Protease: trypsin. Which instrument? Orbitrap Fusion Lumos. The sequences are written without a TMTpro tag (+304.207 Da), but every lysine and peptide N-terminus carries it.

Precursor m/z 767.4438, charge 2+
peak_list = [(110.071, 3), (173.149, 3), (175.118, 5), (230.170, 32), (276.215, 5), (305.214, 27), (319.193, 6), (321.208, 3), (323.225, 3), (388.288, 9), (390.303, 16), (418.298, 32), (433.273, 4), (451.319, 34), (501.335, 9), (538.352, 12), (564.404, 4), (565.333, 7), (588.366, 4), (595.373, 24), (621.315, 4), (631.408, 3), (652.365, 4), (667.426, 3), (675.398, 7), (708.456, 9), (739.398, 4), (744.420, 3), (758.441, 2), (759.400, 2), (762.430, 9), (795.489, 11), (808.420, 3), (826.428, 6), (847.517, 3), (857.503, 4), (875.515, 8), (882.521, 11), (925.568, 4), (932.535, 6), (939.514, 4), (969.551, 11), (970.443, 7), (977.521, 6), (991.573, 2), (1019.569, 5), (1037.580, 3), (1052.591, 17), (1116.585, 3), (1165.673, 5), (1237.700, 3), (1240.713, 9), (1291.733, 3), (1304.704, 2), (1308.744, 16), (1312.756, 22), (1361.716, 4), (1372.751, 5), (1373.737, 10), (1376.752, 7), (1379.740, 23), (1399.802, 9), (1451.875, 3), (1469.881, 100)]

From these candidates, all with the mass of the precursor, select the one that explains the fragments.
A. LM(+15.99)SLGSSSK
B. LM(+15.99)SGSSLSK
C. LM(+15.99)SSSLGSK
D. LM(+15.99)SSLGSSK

LM(+15.99)SSSLGSK, option C.

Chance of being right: 99%
Labelled peaks: {"tag ion": 305.21, "a1": 390.30, "b1": 418.30, "y1": 451.32, "b2-64": 501.34, "y2": 538.35, "b2": 565.33, "b3-64": 588.37, "y3": 595.37, "b3": 652.37, "b4-64": 675.40, "y4": 708.46, "b4": 739.40, "parent-18^2+": 758.44, "b5-64": 762.43, "y5": 795.49, "b5-18": 808.42, "b5": 826.43, "b6-64": 875.52, "y6": 882.52, "b7-64": 932.54, "b6": 939.51, "y7": 969.55, "b8-64": 1019.57, "y8-64": 1052.59, "y8": 1116.59}